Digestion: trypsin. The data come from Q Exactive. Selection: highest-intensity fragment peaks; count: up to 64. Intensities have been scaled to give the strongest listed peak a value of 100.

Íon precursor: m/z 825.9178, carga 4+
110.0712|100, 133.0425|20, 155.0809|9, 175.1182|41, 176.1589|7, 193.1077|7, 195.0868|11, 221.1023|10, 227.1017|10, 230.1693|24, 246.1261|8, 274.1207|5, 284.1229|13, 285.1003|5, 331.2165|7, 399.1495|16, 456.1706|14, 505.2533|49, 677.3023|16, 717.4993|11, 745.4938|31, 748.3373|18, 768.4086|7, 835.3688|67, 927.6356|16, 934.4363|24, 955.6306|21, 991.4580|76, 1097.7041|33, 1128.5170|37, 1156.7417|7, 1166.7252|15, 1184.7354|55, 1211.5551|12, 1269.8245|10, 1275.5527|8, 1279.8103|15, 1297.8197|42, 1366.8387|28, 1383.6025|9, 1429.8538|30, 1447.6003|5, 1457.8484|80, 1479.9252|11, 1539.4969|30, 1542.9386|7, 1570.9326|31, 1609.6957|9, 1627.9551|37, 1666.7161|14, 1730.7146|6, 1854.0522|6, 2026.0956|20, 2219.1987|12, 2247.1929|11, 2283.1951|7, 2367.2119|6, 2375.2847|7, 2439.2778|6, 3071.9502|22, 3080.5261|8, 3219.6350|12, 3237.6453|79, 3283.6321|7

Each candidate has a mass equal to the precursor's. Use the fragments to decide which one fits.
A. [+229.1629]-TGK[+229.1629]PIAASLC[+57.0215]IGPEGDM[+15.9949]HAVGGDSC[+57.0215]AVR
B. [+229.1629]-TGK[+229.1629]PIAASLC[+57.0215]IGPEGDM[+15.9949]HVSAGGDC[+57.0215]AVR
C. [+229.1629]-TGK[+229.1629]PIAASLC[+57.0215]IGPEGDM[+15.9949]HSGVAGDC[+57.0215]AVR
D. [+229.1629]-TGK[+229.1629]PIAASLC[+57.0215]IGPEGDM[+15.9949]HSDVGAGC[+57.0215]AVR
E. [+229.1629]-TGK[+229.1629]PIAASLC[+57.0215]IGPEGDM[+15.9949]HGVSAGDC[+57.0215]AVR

It is E, [+229.1629]-TGK[+229.1629]PIAASLC[+57.0215]IGPEGDM[+15.9949]HGVSAGDC[+57.0215]AVR. The b and y ions that match come to 18 for A, 19 for B, 20 for C, 18 for D and 23 for E.

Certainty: firm
Interpreted peaks: 110.0712 (Imm-H), 133.0425 (Imm-C(cam)), 155.0809 (internal GP), 175.1182 (y1), 195.0868 (internal HG), 227.1017 (internal PE), 230.1693 (cleaved tag), 246.1261 (internal LC[+57.0215]-CO), 274.1207 (internal LC[+57.0215]), 284.1229 (internal GPE), 285.1003 (internal M[+15.9949]H), 331.2165 (b1), 399.1495 (internal PEGD), 505.2533 (y4), 677.3023 (y6), 717.4993 (a3), 745.4938 (b3), 748.3373 (y7), 835.3688 (y8), 927.6356 (a5), 934.4363 (y9), 955.6306 (b5), 991.4580 (y10), 1097.7041 (b7), 1128.5170 (y11), 1156.7417 (a8), 1166.7252 (b8-H2O), 1184.7354 (b8), 1211.5551 (y12-CH4SO), 1269.8245 (a9), 1275.5527 (y12), 1279.8103 (b9-H2O), 1297.8197 (b9), 1383.6025 (y14-CH4SO), 1429.8538 (a10), 1447.6003 (y14), 1457.8484 (b10), 1542.9386 (a11), 1570.9326 (b11), 1609.6957 (y16-CH4SO), 1627.9551 (b12), 1666.7161 (y17-CH4SO), 1730.7146 (y17), 1854.0522 (b14), 2026.0956 (b16), 2367.2119 (b19)